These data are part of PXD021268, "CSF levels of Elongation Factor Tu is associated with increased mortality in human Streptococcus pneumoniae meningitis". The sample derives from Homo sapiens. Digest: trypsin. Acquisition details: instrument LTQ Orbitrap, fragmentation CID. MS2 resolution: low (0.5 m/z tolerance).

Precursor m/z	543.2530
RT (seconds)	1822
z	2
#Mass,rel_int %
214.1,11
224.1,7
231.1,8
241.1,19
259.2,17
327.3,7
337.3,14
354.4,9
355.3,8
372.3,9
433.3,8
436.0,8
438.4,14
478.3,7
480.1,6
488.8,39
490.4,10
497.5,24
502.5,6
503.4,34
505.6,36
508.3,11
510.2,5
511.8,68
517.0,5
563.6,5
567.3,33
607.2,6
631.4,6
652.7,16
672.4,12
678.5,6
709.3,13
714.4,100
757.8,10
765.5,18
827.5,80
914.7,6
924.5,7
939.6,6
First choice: [Carbamidomethyl]-NSLFEYQK 0.60
Observed mass: 1084.491 Da
Peaks accounted for: y(3) = 438.4 | y(4) = 567.3 | y(5) = 714.4 | y(6) = 827.5 | y(7) = 914.7 | b(2) = 259.2 | b(3) = 372.3 | b(7) = 939.6 | b(2)-H2O = 241.1 | b(3)-H2O = 354.4 | b(4)-NH3 = 502.5 | b(5)-NH3 = 631.4 | a(2) = 231.1